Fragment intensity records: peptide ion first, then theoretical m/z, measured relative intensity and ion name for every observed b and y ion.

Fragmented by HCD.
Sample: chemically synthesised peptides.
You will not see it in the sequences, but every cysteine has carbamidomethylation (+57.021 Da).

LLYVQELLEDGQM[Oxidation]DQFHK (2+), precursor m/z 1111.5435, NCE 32
1733.7799(5) [y14] / 1605.7213(12) [y13] / 1476.6787(18) [y12] / 1363.5947(43) [y11] / 1250.5106(43) [y10]
1121.4680(36) [y9] / 1006.4411(51) [y8] / 949.4196(5) [y7] / 859.4924(9) [b7] / 821.3610(12) [y6]
746.4083(41) [b6] / 674.3256(14) [y5] / 617.3657(8) [b5] / 559.2987(23) [y4] / 489.3072(18) [b4]
431.2401(18) [y3] / 390.2387(93) [b3] / 284.1717(21) [y2] / 227.1754(100) [b2] / 147.1128(8) [y1]

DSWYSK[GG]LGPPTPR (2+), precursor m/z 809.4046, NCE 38
1415.7430(3) [y11] / 1229.6637(38) [y10] / 1066.6003(70) [y9] / 979.5684(23) [y8] / 881.3788(1) [b6]
737.4304(63) [y7] / 639.2409(1) [b5] / 624.3464(100) [y6] / 567.3250(64) [y5] / 552.2089(3) [b4]
470.2722(8) [y4] / 389.1456(13) [b3] / 373.2194(3) [y3] / 272.1717(21) [y2] / 203.0663(4) [b2]
175.1190(7) [y1]

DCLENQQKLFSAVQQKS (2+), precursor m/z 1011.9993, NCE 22
1276.5990(26) [b10] / 1263.7056(7) [y11] / 1135.6470(14) [y10] / 1129.5306(28) [b9] / 1007.5520(30) [y9]
959.4780(56) [b16^2] / 954.4858(100) [y16^2] / 895.4305(35) [b15^2] / 894.4680(33) [y8] / 888.3516(14) [b7]
874.4705(14) [y15^2] / 831.4012(9) [b14^2] / 817.9285(16) [y14^2] / 767.3719(7) [b13^2] / 760.2930(16) [b6]
753.4072(26) [y13^2] / 747.3995(51) [y7] / 717.8377(7) [b12^2] / 660.3675(19) [y6] / 632.2344(7) [b5]
589.3304(26) [y5] / 518.1915(16) [b4] / 490.2620(49) [y4] / 389.1489(12) [b3] / 362.2034(26) [y3]
276.0649(16) [b2] / 234.1448(37) [y2]

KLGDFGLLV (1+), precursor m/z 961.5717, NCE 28
844.4927(100) [b8] / 833.4767(4) [y8] / 731.4086(86) [b7] / 720.3926(3) [y7] / 618.3246(17) [b6]
561.3031(18) [b5] / 548.3442(3) [y5] / 414.2347(33) [b4] / 299.2078(4) [b3]

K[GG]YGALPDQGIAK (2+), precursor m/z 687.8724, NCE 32
1228.6321(2) [b11] / 1157.5950(4) [b10] / 1132.5997(37) [y11] / 1044.5109(9) [b9] / 969.5364(97) [y10]
912.5149(10) [y9] / 859.4308(3) [b7] / 841.4778(32) [y8] / 728.3937(100) [y7] / 647.3511(27) [b5]
631.3409(8) [y6] / 566.8035(9) [y11^2] / 534.2671(10) [b4] / 522.7591(2) [b9^2] / 516.3140(25) [y5]
485.2718(19) [y10^2] / 463.2299(7) [b3] / 406.2085(15) [b2] / 388.2554(13) [y4] / 331.2340(3) [y3]
218.1499(16) [y2] / 147.1128(15) [y1]

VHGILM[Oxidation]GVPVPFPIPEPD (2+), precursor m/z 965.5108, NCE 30
1699.9241(2) [b16] / 1473.8286(14) [b14] / 1263.6918(12) [b12] / 1107.5721(3) [y10] / 1019.5707(21) [b10]
920.5023(2) [b9] / 911.4509(6) [y8] / 823.4495(35) [b8] / 724.3810(4) [b7] / 680.8759(1) [b13^2]
667.3297(9) [y6] / 570.2770(1) [y5] / 558.8154(1) [b11^2] / 520.3242(2) [b5] / 510.2890(3) [b10^2]
457.1929(32) [y4] / 407.2401(1) [b4] / 360.1401(2) [y3] / 294.1561(1) [b3] / 231.0975(100) [y2]
134.0448(1) [y1]

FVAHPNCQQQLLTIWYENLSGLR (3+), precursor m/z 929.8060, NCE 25
1650.8420(8) [b14] / 1537.7581(2) [b13] / 1464.7845(12) [y12] / 1436.7103(10) [b12] / 1351.7004(31) [y11]
1323.6262(8) [b11] / 1250.6528(21) [y10] / 1210.5422(8) [b10] / 1178.5808(8) [b19^2] / 1137.5687(100) [y9]
1082.4836(6) [b9] / 954.4250(2) [b8] / 951.4894(58) [y8] / 918.9644(10) [b15^2] / 825.9247(6) [b14^2]
789.4379(6) [y13^2] / 788.4261(27) [y7] / 769.3826(35) [b13^2] / 718.8588(19) [b12^2] / 662.3168(48) [b11^2]
659.3835(17) [y6] / 605.7747(42) [b10^2] / 569.2880(6) [y9^2] / 545.3406(4) [y5] / 541.7454(6) [b9^2]
432.2565(13) [y4] / 345.2245(19) [y3] / 175.1190(10) [y1]

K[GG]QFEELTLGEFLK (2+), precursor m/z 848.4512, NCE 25
1549.7897(6) [b12] / 1453.7573(11) [y12] / 1436.7056(7) [b11] / 1325.6987(100) [y11] / 1289.6372(12) [b10]
1178.6304(33) [y10] / 1160.5946(6) [b9] / 1103.5731(17) [b8] / 1049.5878(25) [y9] / 990.4891(10) [b7]
920.5452(21) [y8] / 889.4414(17) [b6] / 807.4611(26) [y7] / 776.3574(10) [b5] / 775.3985(3) [b12^2]
718.8564(5) [b11^2] / 706.4134(15) [y6] / 647.3148(15) [b4] / 645.3223(5) [b10^2] / 593.3293(26) [y5]
536.3079(4) [y4] / 518.2722(25) [b3] / 407.2653(15) [y3] / 371.2037(50) [b2] / 260.1969(6) [y2]
147.1128(9) [y1]

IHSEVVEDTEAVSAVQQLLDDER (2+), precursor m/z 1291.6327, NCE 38
1917.9036(6) [y17] / 1673.8341(13) [y15] / 1572.7864(6) [y14] / 1443.7438(12) [y13] / 1372.7067(6) [y12]
1273.6383(26) [y11] / 1186.6062(6) [y10] / 1016.5007(5) [y8] / 888.4421(4) [y7] / 760.3835(5) [y6]
665.3617(8) [b6] / 647.2995(6) [y5] / 566.2933(28) [b5] / 467.2249(29) [b4] / 419.1885(26) [y3]
338.1823(22) [b3] / 304.1616(90) [y2] / 251.1503(100) [b2] / 175.1190(50) [y1]